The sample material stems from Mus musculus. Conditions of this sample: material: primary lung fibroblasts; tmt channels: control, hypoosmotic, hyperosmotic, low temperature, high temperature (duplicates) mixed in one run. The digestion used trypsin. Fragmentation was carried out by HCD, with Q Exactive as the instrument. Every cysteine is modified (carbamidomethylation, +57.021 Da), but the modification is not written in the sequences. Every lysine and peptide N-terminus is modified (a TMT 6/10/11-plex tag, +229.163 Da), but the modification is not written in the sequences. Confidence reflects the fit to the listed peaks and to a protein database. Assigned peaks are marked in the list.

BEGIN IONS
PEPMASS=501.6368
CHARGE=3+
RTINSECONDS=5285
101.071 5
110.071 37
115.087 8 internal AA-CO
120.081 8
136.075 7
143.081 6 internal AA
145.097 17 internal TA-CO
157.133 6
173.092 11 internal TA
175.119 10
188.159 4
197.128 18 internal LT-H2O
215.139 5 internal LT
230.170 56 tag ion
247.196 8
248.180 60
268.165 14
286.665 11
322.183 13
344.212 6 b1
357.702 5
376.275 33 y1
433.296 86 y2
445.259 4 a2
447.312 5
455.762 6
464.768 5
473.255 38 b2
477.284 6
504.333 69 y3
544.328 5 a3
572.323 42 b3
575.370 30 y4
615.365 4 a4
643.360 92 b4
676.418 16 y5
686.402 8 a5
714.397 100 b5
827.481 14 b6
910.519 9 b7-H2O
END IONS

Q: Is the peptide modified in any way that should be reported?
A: The answer is no.

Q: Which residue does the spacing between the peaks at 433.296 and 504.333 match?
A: The gap equals 71.037 and corresponds to alanine (A), which has a residue mass of 71.037.

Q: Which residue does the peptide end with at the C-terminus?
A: K, that is, lysine.

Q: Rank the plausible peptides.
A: NEVAALTAAGK [99%]

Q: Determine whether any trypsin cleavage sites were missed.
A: None present.

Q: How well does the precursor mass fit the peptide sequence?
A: The m/z should be 501.6363 in theory, so the error is +1.1 ppm.